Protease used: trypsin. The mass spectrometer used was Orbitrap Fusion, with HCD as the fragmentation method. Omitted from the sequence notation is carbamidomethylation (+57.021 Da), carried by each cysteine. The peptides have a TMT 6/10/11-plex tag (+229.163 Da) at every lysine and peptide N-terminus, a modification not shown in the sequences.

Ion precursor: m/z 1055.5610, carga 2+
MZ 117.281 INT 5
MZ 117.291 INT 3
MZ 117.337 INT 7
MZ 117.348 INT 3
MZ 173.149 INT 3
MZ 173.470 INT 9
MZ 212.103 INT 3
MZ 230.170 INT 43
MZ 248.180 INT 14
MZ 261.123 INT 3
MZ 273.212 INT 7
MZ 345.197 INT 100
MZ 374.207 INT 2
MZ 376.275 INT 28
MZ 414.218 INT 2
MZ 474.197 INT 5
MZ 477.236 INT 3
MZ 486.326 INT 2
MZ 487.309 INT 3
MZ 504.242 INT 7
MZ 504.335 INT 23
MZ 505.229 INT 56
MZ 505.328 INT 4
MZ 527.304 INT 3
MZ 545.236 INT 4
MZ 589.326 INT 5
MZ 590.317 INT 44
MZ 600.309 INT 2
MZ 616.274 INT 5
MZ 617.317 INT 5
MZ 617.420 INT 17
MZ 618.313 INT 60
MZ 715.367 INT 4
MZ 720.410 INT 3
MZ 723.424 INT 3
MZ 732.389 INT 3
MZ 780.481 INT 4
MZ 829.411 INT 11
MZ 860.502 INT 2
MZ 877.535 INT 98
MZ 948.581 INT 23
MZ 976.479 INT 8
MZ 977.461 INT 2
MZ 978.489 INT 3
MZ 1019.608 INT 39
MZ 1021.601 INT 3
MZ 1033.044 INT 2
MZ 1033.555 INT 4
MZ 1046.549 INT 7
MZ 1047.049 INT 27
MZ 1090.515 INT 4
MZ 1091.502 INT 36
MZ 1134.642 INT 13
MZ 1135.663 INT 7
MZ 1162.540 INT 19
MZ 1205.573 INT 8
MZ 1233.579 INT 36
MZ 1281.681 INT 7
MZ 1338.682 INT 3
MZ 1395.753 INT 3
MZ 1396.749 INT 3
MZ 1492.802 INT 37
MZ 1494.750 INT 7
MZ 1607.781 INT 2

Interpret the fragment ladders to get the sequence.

The precursor is at m/z 1055.5610, its charge is 2+, and its neutral mass is 2109.107 Da.

Reading from the C-terminal end, the y series starts at water plus a proton (19.018):
y1 376.275: +357.257 = K(+229.16)
y2 504.335: +128.060 = Q
y3 617.420: +113.085 = L/I
y4 780.481: +163.061 = Y
y5 877.535: +97.054 = P
y6 948.581: +71.046 = A
y7 1019.608: +71.027 = A
y8 1134.642: +115.034 = D
y10 1395.753: +261.111 = a gap that may be F + N (this step gives no order)
y11 1492.802: +97.049 = P
The last y ion falls 617.31 short of MH+, which corresponds to a gap (residues unknown)

In the b series, reading runs from the N-terminus and begins at a proton (1.007):
b1 345.197: +344.190 = tentatively D, after taking off the terminal +229.16
b2 505.229: +160.032 = C(+57.02)
b3 618.313: +113.084 = L/I
b4 715.367: +97.054 = P
b5 829.411: +114.044 = N
b6 976.479: +147.068 = F
b7 1091.502: +115.023 = D
b8 1162.540: +71.038 = A
b9 1233.579: +71.039 = A

These steps get as far as [344.190 Da]CLPNFDAAPYLQK, leaving the gaps open. I and L are not distinguished.

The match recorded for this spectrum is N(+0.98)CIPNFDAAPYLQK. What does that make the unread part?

344.190 = (+229.16)-N(+0.98) (calculated 344.190)
Total: 2109.097 Da calculated, 2109.107 Da from the precursor.

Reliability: almost certain
Peaks accounted for: y1 376.275 | y2 504.335 | y3 617.420 | y4 780.481 | y5 877.535 | y6 948.581 | y7 1019.608 | y8 1134.642 | y10 1395.753 | y11 1492.802 | b1 345.197 | b2 505.229 | b3 618.313 | b4 715.367 | b5 829.411 | b6 976.479 | b7 1091.502 | b8 1162.540 | b9 1233.579 | y2-H2O 486.326 | y2-NH3 487.309 | y5-NH3 860.502 | b3-H2O 600.309 | a2 477.236 | a3 590.317 | precursor-H2O^2 1046.549 | precursor-NH3^2 1047.049 | PN internal 212.103 | PY internal 261.123 | PYL internal 374.207 | PNFD internal 474.197 | PNFDA internal 545.236 | PNFDAA internal 616.274 | tag ion 230.170 | y10 iso1 1396.749